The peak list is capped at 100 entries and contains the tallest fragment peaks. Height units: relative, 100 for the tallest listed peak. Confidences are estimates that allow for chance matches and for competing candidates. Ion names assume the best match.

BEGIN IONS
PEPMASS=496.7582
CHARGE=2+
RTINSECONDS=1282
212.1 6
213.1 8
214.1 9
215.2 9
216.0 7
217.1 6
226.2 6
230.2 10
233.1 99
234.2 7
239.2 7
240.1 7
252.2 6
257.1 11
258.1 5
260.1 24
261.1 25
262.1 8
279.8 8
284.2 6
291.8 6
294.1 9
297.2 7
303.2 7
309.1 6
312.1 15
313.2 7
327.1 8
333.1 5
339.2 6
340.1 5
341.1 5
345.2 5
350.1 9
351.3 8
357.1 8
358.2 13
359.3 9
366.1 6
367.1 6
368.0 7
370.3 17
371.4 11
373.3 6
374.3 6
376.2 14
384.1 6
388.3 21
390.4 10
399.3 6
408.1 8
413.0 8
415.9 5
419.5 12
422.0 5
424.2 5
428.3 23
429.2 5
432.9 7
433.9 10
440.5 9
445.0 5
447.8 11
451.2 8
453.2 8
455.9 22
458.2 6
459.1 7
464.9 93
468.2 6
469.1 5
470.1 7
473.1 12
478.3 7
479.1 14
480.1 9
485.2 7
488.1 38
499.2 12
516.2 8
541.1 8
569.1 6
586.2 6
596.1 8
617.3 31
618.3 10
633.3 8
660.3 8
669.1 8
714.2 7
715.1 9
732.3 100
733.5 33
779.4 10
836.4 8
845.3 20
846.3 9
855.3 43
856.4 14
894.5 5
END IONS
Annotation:
732.3,y_6
233.1,a_2
488.1,prec-18^2
733.5,y_6+i
617.3,y_5
261.1,b_2
260.1,y_2
388.3,y_3
845.3,y_7
370.3,y_3-18
376.2,b_3
358.2,b_3-18
618.3,y_5+i
516.2,y_4
459.1,b_4-18
Leading candidate: M[Oxidation]LDTQQIK - confident
Chemical formula: C41H73N11O15S | Monoisotopic mass: 991.5008 Da | Share of listed intensity explained: 36% | From protein: 3-hydroxyacyl-[acyl-carrier-protein] dehydratase FabZ (fabZ, P94584) | Species: Bacillus subtilis | Observed mass: 991.502 Da | Residues the ladder does not order: I7-K8

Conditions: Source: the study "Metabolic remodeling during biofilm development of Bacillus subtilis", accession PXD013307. The sample derives from Bacillus subtilis subsp. subtilis NCIB 3610 = ATCC 6051 = DSM 10. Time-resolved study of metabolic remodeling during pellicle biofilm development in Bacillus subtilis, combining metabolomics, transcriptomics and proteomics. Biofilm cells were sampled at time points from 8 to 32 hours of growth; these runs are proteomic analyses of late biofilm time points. The sample: strain: NCIB 3610; material: pellicle biofilm cells; time: 32 h. Enzyme: trypsin. The technique used to fragment the peptides was HCD. Fragment tolerance: 0.5 m/z.